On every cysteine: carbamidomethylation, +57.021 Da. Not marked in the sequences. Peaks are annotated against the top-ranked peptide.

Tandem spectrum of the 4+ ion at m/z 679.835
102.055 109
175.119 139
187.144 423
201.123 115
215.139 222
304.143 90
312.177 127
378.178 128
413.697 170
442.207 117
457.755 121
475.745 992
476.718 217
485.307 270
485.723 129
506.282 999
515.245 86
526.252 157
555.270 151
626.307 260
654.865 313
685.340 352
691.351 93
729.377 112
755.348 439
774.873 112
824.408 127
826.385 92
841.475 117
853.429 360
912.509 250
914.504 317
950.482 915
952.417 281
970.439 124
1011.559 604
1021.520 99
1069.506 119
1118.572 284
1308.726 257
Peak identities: 175.119: y1, 312.177: y2, 685.340: y5, 853.429: y7, 950.482: y8, 475.745: y8²⁺, 1021.520: y9, 1118.572: y10, 774.873: y14²⁺, 824.408: y15²⁺, 304.143: b2, 555.270: b5, 626.307: b6, 755.348: b7, 378.178: b7²⁺, 826.385: b8, 413.697: b8²⁺, 442.207: b9²⁺, 970.439: b10, 485.723: b10²⁺, 1069.506: b11, 691.351: b7-CH4SO, 476.718: b10-H2O²⁺, 526.252: b11-H2O²⁺, 102.055: immonium E
ID: RM(+15.99)PPGAEAGSVVLDDSPAPPAPFEHR
Posterior probability: 0.99
PTMs: oxidation on M2; Bond coverage: 16 of 25; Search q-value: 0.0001; Protein match: Myosin light chain kinase 3 (MYLK3, Q32MK0); Residues: 475-500; Species: Homo sapiens; Precursor neutral mass: 2715.311 Da; Order not fixed by the main ion series: R1-M2, P3-G5, L13-S16, P20-A21, P22-E24
Looks chimeric with: TLASENIPSLPPGGELASKR, 3+, precursor 679.70. Ions: 215.139: b2, 729.377: b7, 914.504: y9, 1011.559: y10, 1308.726: y13

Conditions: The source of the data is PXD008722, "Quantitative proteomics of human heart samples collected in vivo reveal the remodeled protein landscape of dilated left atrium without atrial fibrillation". The sample material stems from Homo sapiens. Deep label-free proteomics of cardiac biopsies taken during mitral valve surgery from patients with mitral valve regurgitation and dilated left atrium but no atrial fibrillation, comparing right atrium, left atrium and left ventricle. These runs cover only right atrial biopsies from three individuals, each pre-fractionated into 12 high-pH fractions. Cleaved with trypsin. Precursors were fragmented using HCD; instrument: Q Exactive.